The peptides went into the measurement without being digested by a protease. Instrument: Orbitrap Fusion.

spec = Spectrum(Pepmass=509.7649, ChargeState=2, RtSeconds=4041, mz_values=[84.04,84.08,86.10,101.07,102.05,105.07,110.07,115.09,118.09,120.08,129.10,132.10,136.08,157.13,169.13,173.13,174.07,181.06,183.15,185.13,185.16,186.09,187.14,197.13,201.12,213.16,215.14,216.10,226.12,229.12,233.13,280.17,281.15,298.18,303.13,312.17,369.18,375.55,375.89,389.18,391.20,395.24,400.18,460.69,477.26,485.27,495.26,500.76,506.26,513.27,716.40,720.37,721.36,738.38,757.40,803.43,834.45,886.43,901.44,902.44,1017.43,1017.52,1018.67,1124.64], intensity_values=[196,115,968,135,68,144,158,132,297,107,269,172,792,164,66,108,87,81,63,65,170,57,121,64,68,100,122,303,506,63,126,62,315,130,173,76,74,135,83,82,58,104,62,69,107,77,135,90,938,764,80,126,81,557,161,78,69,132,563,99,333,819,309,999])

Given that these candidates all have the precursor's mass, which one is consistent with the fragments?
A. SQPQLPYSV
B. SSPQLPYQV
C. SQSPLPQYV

The answer is C. The counts of b and y ions that match are 4 for A, 5 for B and 11 for C.

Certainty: 99%
Fragment assignments: 118.09 is y1 | 281.15 is y2 | 506.26 is y4 | 716.40 is y6 | 803.43 is y7 | 216.10 is b2 | 303.13 is b3 | 400.18 is b4 | 513.27 is b5 | 738.38 is b7 | 901.44 is b8 | 391.20 is y3-H2O | 495.26 is b5-H2O | 720.37 is b7-H2O | 721.36 is b7-NH3 | 485.27 is a5 | 500.76 is p-H2O++ | 226.12 is PQ internal | 280.17 is SPL-H2O internal | 298.18 is SPL internal | 389.18 is PQY internal | 84.04 is imm Q-NH3 | 86.10 is imm L/I | 101.07 is imm Q | 136.08 is imm Y